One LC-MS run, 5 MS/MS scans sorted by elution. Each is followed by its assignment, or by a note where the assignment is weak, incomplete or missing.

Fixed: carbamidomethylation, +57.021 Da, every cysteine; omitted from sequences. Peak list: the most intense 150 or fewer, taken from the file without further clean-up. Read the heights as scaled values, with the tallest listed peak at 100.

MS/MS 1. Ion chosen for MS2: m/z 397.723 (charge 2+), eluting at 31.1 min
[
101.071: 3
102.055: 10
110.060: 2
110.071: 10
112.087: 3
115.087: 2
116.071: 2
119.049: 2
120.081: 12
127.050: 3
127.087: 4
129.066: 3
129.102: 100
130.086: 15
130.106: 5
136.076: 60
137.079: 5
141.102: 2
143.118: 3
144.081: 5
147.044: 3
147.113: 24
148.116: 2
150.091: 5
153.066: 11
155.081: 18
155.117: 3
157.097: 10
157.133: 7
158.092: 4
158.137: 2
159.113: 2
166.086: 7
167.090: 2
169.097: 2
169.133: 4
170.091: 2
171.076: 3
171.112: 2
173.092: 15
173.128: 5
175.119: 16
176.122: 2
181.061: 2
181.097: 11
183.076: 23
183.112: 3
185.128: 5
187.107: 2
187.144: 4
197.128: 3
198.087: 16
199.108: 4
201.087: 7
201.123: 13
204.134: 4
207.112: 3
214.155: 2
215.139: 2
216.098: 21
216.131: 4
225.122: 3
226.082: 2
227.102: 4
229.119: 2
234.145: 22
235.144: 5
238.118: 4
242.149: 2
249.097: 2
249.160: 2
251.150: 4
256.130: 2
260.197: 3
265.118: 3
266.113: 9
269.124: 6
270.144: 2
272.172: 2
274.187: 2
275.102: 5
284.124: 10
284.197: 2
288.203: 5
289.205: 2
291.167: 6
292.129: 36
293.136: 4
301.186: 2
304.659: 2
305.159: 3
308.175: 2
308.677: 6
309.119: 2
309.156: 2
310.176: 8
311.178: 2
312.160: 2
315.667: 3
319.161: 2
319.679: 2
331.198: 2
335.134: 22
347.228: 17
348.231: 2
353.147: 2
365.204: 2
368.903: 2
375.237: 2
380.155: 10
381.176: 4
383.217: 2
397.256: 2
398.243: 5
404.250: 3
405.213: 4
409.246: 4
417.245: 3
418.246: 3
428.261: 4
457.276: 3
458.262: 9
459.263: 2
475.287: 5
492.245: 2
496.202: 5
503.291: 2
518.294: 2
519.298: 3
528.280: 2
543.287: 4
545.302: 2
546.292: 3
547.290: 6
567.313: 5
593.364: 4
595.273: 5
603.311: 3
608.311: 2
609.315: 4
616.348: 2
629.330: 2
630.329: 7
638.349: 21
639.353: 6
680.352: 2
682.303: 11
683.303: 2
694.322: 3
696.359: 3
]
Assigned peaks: [(101.07, "Imm-Q"), (129.10, "a2"), (130.09, "y1-17"), (130.11, "a2 M+1"), (136.08, "Imm-Y"), (137.08, "Imm-Y M+1"), (147.11, "y1"), (148.12, "y1 M+1"), (157.10, "b2"), (216.13, "y2-18"), (234.15, "y2"), (319.68, "y5^2"), (347.23, "y3"), (348.23, "y3 M+1"), (405.21, "int(YQI)"), (457.28, "y4-18"), (458.26, "y4-17"), (459.26, "y4-17 M+1"), (475.29, "y4"), (492.25, "int(YQIS)"), (543.29, "b5-18"), (630.33, "b6-18"), (638.35, "y5"), (639.35, "y5 M+1")]
Putative IDs:
1. GVYQISK, probability 0.85
Formula: C36H59N9O11 | Monoisotopic mass: 793.4334 Da | Share of listed intensity explained: 35% | Residues the ladder does not order: G1-V2

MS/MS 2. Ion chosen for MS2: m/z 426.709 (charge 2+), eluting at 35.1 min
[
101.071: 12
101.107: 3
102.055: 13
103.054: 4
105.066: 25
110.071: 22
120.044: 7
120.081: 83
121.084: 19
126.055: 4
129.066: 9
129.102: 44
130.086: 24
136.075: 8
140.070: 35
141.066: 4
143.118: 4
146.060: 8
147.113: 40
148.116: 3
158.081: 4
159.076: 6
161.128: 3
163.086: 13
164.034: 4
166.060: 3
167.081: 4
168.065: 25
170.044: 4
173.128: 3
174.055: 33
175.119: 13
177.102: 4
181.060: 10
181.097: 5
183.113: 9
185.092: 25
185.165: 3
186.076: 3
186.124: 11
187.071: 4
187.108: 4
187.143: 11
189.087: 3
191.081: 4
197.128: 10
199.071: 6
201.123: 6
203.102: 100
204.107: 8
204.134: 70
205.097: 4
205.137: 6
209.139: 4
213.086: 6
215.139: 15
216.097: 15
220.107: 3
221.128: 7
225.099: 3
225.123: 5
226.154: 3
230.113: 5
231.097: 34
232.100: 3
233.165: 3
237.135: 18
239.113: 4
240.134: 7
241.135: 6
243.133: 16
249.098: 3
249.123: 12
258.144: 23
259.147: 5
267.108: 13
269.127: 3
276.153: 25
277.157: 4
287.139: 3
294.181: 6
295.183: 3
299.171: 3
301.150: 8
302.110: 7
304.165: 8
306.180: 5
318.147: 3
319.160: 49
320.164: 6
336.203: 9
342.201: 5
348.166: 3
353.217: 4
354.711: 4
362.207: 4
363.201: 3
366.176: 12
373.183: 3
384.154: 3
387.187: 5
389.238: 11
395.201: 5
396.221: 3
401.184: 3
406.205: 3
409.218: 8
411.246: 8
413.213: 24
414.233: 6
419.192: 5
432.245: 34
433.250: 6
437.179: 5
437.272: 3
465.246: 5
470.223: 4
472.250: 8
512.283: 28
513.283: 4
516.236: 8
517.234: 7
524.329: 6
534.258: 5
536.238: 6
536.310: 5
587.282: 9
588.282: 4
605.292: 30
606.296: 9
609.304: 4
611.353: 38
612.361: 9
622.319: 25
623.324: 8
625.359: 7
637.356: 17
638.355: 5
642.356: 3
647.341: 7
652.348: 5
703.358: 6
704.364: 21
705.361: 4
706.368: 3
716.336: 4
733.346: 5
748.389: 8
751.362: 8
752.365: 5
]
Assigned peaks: none made
Putative IDs: no confident match

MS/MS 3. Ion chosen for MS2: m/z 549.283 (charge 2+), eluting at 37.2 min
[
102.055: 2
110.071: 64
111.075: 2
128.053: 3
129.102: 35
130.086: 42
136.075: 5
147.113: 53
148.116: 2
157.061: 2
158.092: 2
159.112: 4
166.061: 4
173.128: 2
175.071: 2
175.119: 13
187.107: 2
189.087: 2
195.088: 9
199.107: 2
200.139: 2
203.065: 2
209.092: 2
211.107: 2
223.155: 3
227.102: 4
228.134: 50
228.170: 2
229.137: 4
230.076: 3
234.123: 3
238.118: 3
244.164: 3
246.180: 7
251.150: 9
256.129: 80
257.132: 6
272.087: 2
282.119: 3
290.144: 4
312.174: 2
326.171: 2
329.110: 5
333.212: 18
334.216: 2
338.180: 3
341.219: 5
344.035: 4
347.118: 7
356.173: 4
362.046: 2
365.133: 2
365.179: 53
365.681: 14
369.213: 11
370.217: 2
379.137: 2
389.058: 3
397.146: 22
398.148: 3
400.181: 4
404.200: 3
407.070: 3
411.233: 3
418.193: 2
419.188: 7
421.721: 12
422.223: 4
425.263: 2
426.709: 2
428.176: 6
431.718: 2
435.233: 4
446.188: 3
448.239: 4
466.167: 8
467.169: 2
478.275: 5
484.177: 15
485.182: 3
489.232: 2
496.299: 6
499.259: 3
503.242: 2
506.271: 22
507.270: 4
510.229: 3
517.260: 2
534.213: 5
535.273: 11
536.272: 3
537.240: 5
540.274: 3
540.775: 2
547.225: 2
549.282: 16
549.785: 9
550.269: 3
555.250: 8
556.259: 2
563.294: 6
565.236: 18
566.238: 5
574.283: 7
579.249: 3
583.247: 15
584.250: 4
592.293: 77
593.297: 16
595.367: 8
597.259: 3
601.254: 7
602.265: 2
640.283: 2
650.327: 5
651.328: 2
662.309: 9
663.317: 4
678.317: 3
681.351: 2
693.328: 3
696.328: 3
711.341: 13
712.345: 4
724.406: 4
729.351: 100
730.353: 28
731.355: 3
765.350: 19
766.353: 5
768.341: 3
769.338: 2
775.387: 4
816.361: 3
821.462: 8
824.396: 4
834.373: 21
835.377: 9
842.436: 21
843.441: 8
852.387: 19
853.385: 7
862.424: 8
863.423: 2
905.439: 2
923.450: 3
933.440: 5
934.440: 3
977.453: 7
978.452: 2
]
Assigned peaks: none made
Putative IDs: unknown

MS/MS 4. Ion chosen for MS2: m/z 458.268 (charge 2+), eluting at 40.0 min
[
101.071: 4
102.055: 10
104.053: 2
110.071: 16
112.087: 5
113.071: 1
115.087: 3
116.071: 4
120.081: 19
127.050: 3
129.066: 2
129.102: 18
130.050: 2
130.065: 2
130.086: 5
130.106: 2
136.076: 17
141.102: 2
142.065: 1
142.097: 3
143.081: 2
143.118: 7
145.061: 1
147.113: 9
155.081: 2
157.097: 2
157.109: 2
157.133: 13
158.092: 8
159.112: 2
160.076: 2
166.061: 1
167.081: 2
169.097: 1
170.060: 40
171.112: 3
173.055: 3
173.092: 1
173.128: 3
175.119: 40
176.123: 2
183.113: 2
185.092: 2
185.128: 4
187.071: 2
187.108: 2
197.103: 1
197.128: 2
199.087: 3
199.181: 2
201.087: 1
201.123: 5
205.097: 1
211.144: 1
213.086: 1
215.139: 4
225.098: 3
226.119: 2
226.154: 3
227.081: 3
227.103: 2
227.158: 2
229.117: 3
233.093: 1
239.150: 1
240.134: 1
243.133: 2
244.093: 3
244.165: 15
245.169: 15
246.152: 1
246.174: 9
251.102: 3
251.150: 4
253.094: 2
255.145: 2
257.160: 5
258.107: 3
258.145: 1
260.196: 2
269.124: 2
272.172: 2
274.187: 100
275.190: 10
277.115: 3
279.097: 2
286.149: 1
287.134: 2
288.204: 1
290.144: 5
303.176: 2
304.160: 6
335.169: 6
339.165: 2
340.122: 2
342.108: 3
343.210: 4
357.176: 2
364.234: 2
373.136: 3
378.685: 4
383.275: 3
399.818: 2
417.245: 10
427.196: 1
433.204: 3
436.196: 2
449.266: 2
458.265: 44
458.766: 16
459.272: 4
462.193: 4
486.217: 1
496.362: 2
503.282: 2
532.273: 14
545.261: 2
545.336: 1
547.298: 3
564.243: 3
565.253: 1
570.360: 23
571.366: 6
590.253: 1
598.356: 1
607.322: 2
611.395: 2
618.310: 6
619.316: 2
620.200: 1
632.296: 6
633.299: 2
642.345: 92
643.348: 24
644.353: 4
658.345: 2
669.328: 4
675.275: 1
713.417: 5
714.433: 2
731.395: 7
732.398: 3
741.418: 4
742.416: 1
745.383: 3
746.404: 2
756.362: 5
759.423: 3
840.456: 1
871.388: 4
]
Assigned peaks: none made
Putative IDs: no reliable match

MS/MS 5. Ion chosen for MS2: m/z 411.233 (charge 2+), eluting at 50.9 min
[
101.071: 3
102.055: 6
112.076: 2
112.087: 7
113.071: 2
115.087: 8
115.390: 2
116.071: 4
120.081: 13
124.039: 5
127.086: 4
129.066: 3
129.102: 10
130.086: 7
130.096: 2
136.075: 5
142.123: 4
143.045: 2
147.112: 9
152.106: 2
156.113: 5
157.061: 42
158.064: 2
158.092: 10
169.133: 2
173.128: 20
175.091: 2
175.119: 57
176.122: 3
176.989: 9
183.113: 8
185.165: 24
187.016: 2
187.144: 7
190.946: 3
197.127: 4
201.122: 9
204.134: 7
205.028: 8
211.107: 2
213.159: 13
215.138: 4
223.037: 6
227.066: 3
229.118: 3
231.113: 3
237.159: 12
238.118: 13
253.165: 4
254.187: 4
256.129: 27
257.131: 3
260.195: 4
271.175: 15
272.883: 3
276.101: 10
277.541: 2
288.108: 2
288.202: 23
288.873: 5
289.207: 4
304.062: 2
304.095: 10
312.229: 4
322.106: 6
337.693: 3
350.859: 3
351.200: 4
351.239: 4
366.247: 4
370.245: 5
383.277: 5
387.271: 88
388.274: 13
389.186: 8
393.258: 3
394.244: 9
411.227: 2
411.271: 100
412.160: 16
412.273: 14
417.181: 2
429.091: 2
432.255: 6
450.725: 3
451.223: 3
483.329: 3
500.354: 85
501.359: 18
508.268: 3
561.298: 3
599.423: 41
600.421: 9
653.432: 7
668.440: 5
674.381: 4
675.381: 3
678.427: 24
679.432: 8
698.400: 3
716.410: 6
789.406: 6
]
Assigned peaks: [(112.09, "Imm-R-17"), (158.09, "y1-17"), (175.12, "y1"), (176.12, "y1 M+1"), (271.18, "y2-17"), (288.20, "y2"), (289.21, "y2 M+1"), (304.10, "b3-18"), (322.11, "b3"), (370.25, "y3-17"), (387.27, "y3"), (388.27, "y3 M+1"), (411.23, "parent^2"), (417.18, "b4-18"), (483.33, "y4-17"), (500.35, "y4"), (501.36, "y4 M+1"), (716.41, "y6-18")]
Putative IDs:
1. SM[+15.9949]SIVLR, probability 0.40

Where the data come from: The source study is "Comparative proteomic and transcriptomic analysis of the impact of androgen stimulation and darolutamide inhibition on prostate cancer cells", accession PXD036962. The sample derives from Homo sapiens. Experimental condition: strain: VCaP; material: prostate cancer cell line. The digesting enzyme was trypsin. Fragmentation by HCD; spectra measured on Q Exactive Plus.